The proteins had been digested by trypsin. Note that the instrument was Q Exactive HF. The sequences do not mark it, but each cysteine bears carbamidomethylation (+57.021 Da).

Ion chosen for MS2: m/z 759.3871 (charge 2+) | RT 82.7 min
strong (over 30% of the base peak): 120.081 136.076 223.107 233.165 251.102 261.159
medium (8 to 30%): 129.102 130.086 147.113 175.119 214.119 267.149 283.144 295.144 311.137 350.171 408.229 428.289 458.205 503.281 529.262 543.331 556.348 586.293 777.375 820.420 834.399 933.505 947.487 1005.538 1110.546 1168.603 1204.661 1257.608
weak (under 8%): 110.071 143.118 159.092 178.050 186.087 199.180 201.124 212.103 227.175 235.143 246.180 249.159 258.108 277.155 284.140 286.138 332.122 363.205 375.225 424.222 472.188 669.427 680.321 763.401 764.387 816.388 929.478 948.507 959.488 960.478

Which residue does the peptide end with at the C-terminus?
Lysine (K)

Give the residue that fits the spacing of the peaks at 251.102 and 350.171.
Delta = 99.069; match: valine (V) (residue mass 99.068).

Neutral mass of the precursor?
1516.760 Da [(m/z − 1.00728) × 2].

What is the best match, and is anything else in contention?
SYVYGYLEPWLK
Confidence: 99%

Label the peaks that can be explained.
  129.102 y1-H2O
  130.086 y1-NH3
  136.076 immonium Y
  147.113 y1
  159.092 immonium W
  223.107 a2
  251.102 b2
  350.171 b3
  543.331 y4
  1005.538 y8
  1168.603 y9